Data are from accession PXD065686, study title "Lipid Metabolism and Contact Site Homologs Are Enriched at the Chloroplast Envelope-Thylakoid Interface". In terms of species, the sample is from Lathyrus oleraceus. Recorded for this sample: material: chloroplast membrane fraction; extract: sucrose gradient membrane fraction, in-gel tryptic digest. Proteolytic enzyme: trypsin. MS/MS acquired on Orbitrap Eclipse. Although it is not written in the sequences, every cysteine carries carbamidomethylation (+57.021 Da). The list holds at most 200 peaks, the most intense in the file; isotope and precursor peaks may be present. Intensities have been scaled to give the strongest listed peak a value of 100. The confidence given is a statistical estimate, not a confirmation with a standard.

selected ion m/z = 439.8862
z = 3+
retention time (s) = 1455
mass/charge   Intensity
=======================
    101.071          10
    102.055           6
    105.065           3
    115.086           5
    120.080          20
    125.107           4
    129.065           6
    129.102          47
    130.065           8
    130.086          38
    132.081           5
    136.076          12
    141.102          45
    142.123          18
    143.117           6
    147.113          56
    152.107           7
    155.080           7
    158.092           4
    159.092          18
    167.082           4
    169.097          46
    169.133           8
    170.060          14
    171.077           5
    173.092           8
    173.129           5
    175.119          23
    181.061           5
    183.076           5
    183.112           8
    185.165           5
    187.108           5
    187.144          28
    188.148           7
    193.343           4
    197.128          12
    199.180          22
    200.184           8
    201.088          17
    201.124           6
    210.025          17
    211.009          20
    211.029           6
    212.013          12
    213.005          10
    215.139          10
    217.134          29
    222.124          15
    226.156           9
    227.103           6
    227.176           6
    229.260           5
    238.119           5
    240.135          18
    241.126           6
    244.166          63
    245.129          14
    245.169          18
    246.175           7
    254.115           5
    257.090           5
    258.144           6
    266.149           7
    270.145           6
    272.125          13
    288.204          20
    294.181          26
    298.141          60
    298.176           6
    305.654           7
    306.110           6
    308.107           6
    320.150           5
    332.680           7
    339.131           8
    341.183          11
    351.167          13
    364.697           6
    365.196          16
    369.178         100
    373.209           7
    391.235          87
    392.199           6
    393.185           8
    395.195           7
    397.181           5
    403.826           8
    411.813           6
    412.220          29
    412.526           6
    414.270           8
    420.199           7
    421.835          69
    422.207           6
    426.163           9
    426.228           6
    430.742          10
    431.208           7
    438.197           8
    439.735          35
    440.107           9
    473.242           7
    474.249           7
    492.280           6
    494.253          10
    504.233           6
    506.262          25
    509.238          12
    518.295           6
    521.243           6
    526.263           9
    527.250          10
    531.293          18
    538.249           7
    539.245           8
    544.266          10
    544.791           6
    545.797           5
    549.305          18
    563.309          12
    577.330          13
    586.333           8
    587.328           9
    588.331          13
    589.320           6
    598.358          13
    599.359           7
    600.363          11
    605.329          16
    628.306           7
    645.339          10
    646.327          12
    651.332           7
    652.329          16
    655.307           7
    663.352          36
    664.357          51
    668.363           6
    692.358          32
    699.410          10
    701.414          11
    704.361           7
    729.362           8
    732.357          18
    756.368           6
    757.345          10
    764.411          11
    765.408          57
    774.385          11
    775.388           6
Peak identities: 147.113 y1+ | 294.181 y2+ | 391.235 y3+ | 492.280 y4+ | 549.305 y5+ | 663.352 y6+ | 169.097 b2+ | 240.135 b3+ | 369.178 b4+ | 527.250 b6+ | 655.307 b7+ | 129.102 y1-H2O+ | 130.086 y1-NH3+ | 531.293 y5-H2O+ | 266.149 y5-H2O++ | 645.339 y6-H2O+ | 646.327 y6-NH3+ | 774.385 y7-NH3+ | 431.208 y8-NH3++ | 222.124 b3-H2O+ | 351.167 b4-H2O+ | 422.207 b5-H2O+ | 509.238 b6-H2O+ | 141.102 a2+ | 341.183 a4+ | 254.115 internal AEA-H2O | 272.125 internal AEA | 298.141 internal PAE | 101.071 imm Q | 102.055 imm E | 120.080 imm F | 775.388 y7-NH3+ isotope
Likeliest peptide: APAEASQNGTPFK
Confidence in the match: near certain
Mods: none; Chemical formula: C57H88N16O20; Theoretical neutral mass: 1316.6361 Da; Matched intensity: 36%; Residues whose order the peaks leave open: A1-P2, A5-S6